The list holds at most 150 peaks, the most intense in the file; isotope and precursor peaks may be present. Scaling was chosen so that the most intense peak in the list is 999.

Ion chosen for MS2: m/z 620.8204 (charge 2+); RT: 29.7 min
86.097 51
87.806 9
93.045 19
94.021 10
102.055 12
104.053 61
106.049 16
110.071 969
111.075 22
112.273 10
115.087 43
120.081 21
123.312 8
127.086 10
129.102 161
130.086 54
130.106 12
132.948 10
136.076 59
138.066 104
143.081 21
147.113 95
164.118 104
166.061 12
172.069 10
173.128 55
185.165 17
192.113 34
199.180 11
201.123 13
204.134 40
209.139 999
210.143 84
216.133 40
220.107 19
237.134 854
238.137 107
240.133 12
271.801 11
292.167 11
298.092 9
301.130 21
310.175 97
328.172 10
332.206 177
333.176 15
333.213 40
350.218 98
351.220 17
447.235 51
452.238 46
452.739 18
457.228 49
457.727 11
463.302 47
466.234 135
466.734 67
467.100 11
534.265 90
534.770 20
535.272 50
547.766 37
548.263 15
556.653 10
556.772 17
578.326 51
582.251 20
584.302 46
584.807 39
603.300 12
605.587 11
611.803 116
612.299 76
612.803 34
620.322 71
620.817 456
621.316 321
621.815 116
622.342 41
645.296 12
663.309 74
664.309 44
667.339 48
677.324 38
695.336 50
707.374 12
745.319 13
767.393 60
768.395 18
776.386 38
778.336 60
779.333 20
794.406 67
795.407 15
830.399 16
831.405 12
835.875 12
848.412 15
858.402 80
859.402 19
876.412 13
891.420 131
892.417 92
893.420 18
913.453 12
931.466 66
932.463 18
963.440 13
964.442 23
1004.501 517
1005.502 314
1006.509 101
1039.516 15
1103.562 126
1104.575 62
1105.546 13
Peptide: HVILDESHYK
Estimated probability: 99%
Modified residues: none | Calculated monoisotopic mass: 1239.6248 Da
Marked peaks:
147.11 y1
310.18 y2
447.24 y3
534.27 y4
663.31 y5
778.34 y6
891.42 y7
1004.50 y8
1103.56 y9
237.13 b2
350.22 b3
463.30 b4
578.33 b5
707.37 b6
794.41 b7
931.47 b8
466.23 b8++
547.77 b9++
129.10 y1-H2O
130.09 y1-NH3
292.17 y2-H2O
645.30 y5-H2O
332.21 b3-H2O
776.39 b7-H2O
913.45 b8-H2O
457.23 b8-H2O++
209.14 a2
620.82 precursor++
301.13 int HY
86.10 imm. L/I
102.06 imm. E
110.07 imm. H
136.08 imm. Y
111.08 imm. H 13C
130.11 y1-H2O 13C
210.14 a2 13C
238.14 b2 13C
333.21 b3-H2O 13C
351.22 b3 13C
457.73 b8-H2O++ 13C
466.73 b8++ 13C
535.27 y4 13C
548.26 b9++ 13C
621.32 precursor++ 13C
621.82 precursor++ 13C2
664.31 y5 13C
779.33 y6 13C
795.41 b7 13C
892.42 y7 13C
893.42 y7 13C2
932.46 b8 13C
1005.50 y8 13C
1006.51 y8 13C2
1104.58 y9 13C

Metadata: Source organism: Homo sapiens. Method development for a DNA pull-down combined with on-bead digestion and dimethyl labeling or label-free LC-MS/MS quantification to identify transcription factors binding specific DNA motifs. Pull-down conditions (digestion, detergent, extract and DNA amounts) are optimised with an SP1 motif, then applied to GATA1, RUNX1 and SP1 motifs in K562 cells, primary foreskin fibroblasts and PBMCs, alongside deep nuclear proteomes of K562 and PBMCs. The sample: strain: K562; treatment: none (nuclear proteome); extract: nuclear extract, FASP digest; method: label-free, SAX fractionation; fraction: SAX pH 8. For these spectra the fragmentation method was HCD.